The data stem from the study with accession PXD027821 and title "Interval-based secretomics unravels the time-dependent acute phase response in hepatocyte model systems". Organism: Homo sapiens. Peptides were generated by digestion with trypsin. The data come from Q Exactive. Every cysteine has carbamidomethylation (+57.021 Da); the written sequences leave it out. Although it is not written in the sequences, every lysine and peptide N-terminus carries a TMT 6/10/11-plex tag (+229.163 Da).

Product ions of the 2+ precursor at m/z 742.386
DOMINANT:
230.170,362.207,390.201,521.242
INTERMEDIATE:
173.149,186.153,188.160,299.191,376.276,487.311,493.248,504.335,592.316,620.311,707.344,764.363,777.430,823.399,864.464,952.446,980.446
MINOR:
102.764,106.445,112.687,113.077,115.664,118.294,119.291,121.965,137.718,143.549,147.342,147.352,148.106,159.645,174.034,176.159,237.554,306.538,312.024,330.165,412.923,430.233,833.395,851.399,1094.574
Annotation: 230.170 -> cleaved tag | 390.201 -> b_1 | 362.207 -> a_1 | 521.242 -> b_2 | 376.276 -> y_1 | 493.248 -> a_2 | 620.311 -> b_3 | 707.344 -> b_4 | 592.316 -> a_3 | 864.464 -> y_6 | 504.335 -> y_2 | 487.311 -> y_2-17 | 764.363 -> b_5 | 823.399 -> a_6 | 952.446 -> a_7 | 980.446 -> b_7 | 777.430 -> y_5 | 851.399 -> b_6 | 1094.574 -> y_8
First choice: CMVSGSEQK - 0.99
Formula: C55[13C]8H108N14[15N]2O20S2
Share of listed intensity explained: 78%
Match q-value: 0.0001
Protein match: Cap-specific mRNA (nucleoside-2'-O-)-methyltransferase 1 (CMTR1, Q8N1G2)
Protein's organism: Homo sapiens